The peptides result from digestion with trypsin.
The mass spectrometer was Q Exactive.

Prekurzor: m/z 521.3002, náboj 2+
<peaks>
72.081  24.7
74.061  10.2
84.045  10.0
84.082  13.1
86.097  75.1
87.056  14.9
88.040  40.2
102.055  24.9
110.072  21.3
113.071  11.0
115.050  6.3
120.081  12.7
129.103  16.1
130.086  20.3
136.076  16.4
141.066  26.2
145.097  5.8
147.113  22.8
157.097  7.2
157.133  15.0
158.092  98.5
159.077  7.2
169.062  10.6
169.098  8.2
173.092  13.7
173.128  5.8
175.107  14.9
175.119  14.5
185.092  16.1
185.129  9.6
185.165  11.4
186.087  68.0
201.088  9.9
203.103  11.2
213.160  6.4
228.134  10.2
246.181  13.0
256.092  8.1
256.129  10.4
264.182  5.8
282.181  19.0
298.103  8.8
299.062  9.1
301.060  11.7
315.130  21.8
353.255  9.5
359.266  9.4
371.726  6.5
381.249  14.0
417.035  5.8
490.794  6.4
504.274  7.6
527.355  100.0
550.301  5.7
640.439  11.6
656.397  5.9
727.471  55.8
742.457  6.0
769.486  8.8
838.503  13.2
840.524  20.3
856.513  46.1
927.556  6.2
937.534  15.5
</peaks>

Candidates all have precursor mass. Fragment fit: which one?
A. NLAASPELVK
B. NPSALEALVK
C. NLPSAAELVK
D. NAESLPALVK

It is D, NAESLPALVK. Number of matched b and y ions: 5 for A, 4 for B, 5 for C and 11 for D.

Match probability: 99%
Assignments:
527.355 y5
158.092 a2
86.097 imm L/I
186.087 b2
727.471 y7
856.513 y8
102.055 imm E
72.081 imm V
147.113 y1
315.130 b3
130.086 y1-NH3
282.181 int. LPA
129.103 y1-H2O
157.133 int. AL-CO
87.056 a1
381.249 int. PALV
173.092 int. AE-CO
838.503 y8-H2O
84.082 imm K-NH3
246.181 y2
640.439 y6
185.165 int. LV-CO
169.062 b2-NH3
84.045 imm E-H2O
201.088 int. AE
185.129 int. AL
359.266 y3
298.103 b3-NH3
169.098 int. PA
213.160 int. LV
927.556 y9
264.182 y5++